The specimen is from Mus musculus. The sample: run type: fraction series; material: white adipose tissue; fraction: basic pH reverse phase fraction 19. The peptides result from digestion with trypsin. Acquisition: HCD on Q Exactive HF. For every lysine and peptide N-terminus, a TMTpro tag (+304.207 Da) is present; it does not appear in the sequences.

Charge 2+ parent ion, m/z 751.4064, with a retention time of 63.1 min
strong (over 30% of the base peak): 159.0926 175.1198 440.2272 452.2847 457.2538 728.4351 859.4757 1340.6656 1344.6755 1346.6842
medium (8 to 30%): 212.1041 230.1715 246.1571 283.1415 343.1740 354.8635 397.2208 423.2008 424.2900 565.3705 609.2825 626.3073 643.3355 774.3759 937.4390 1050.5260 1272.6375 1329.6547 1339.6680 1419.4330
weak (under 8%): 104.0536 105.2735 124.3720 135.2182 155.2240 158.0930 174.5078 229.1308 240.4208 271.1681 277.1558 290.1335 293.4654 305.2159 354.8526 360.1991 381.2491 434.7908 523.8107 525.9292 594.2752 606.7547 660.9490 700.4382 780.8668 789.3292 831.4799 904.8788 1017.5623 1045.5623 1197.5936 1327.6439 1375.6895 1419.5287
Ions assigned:
175.1198 y1 +R
246.1571 y2 +A
360.1991 y3 +N
457.2538 y4 +P
229.1308 y4^2
643.3355 y5 +W
774.3759 y6 +M
937.4390 y7 +Y
1050.5260 y8 +L
452.2847 b1 +F
565.3705 b2 +L
728.4351 b3 +Y
859.4757 b4 +M
1045.5623 b5 +W
158.0930 y1-NH3
343.1740 y3-NH3
440.2272 y4-NH3
626.3073 y5-NH3
424.2900 a1
700.4382 a3
831.4799 a4
1017.5623 a5
212.1041 internal-PN
277.1558 internal-LY
283.1415 internal-PNA
594.2752 internal-LYMW
104.0536 Imm-M
159.0926 Imm-W
305.2159 whole tag
Leading candidate: FLYMWPNAR
Estimated confidence: very strong, 99%
Mods: only the fixed ones; Molecular formula: C66[13C]7H105N15[15N]2O15S; Precursor mass error: +7.3 ppm; Explained intensity: 56%; Bond coverage: 8 of 8; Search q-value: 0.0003; From protein: Methylcrotonoyl-CoA carboxylase beta chain, mitochondrial (Mccc2, Q3ULD5); Species: Mus musculus; Precursor neutral mass: 1500.798 Da; Order not fixed by the main ion series: none